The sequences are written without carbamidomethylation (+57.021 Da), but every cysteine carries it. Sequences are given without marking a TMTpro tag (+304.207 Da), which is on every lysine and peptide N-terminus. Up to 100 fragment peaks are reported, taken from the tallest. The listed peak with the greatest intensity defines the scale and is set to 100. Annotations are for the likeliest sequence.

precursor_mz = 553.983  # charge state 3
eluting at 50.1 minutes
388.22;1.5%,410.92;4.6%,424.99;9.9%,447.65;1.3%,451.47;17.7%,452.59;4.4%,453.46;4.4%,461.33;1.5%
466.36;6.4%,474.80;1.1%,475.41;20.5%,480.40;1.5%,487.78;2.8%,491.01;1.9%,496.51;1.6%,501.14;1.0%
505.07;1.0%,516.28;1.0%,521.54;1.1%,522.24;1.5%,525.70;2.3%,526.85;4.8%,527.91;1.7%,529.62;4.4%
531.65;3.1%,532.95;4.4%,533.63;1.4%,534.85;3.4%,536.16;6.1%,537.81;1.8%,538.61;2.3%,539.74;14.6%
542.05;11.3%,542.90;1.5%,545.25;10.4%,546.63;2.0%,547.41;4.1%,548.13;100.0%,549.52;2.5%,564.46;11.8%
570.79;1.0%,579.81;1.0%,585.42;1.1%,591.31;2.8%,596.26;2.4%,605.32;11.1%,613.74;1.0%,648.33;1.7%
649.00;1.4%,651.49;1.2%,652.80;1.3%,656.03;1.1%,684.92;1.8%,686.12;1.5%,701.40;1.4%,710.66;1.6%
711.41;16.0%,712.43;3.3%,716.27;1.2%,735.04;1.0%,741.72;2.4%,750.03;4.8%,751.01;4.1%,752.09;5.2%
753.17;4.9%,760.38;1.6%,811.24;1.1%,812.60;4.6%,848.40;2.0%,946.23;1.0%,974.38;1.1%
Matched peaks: 451.47 -> y1 +K, 564.46 -> y2 +L, 812.60 -> y4 +TF, 532.95 -> y6(2+) +DH, 711.41 -> b3 +YQD, 424.99 -> b4(2+) +H, 605.32 -> b7(2+) +TFL, 547.41 -> y2-NH3, 539.74 -> b6-H2O(2+), 475.41 -> b5(2+) or y5(2+), 548.13 -> precursor-H2O(3+), 452.59 -> y1 iso1, 712.43 -> b3 iso1
Best hit: YQDHTFLK
Chance of being right: 98%
Theoretical neutral mass: 1658.9277 Da; Explained intensity: 60%; Cleavages seen: 5 of 7; Source protein: Nucleolar pre-ribosomal-associated protein 1 (URB1, O60287); Precursor neutral mass: 1658.927 Da; Residues the ladder does not order: Y1-Q2, T5-F6

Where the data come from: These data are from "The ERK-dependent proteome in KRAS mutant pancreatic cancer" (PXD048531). Biological source: Homo sapiens. Sample details: material: cultured cells; health: pancreatic ductal adenocarcinoma (KRAS mutant); extract: total peptides (global proteome); multiplexed conditions: SCH772984 1 uM vs vehicle (DMSO), 1 h and 24 h; fraction: 8. Proteins were proteolysed with trypsin. Peptides were fragmented with CID and the spectra were recorded on Orbitrap Fusion Lumos. Low-resolution MS/MS; allow 0.5 m/z on fragment masses.